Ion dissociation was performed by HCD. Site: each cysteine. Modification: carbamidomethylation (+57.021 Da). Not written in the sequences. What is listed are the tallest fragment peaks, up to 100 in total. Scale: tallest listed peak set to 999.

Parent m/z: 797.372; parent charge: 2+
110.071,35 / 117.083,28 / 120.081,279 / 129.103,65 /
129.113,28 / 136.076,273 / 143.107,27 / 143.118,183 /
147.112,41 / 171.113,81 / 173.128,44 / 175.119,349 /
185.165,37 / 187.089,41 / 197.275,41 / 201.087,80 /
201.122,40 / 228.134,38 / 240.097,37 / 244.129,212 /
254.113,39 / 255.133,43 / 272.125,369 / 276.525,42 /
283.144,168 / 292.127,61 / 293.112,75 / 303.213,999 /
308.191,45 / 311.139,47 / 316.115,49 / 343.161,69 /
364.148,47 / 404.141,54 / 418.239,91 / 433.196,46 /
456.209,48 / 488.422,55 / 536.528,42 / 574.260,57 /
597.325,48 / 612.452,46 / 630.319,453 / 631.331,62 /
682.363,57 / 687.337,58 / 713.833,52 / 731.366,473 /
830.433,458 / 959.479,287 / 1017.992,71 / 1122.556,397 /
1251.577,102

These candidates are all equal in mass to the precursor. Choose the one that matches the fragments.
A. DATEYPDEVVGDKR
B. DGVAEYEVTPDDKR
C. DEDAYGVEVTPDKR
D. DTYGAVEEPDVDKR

Option B, DGVAEYEVTPDDKR. A count of matched b and y ions gives 3 for A, 10 for B, 3 for C and 3 for D.

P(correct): 0.99
What each peak is: {"129.113": "immonium R", "136.076": "immonium Y", "143.118": "internal VA-CO", "171.113": "internal VA", "173.128": "internal VT-CO", "175.119": "y1", "201.087": "internal AE", "201.122": "internal VT", "228.134": "internal GVA", "244.129": "a3", "254.113": "b3-H2O", "272.125": "b3", "293.112": "internal EY", "303.213": "y2", "343.161": "b4", "364.148": "internal AEY", "418.239": "y3", "456.209": "internal PDDK", "630.319": "y5", "731.366": "y6", "830.433": "y7", "959.479": "y8", "1251.577": "y10"}